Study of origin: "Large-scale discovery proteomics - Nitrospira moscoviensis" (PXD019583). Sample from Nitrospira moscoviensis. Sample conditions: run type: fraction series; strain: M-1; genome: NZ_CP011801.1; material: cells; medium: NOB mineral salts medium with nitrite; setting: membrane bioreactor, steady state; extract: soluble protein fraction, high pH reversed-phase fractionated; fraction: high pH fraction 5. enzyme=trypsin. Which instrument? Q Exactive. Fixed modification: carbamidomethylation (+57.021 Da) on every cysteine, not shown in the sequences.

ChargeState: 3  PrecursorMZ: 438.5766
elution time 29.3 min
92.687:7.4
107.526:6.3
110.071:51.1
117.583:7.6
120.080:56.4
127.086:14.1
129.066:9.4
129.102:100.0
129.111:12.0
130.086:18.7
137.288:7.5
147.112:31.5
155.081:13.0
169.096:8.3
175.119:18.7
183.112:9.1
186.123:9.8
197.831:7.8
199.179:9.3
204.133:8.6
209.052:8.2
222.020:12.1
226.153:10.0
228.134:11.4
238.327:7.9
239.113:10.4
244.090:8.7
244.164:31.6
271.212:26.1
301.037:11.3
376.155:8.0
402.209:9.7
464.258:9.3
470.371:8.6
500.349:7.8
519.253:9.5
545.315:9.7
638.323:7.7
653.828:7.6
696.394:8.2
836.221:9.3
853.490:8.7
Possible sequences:
1. KFGADVTLHTPK - 0.90
Formula: C60H96N16O17; Calculated mass: 1312.7139 Da; Precursor mass error: -4.5 ppm; Intensity explained: 52%; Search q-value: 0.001; Observed mass: 1312.708 Da
Fragment annotation:
immonium H: 110.071
immonium F: 120.080
y(1)-H2O: 129.102
y(1)-NH3: 130.086
y(1): 147.112
y(2)-H2O: 226.153
int GAD: 244.090
y(2): 244.164
y(4)-H2O: 464.258
b(5): 519.253
y(6): 696.394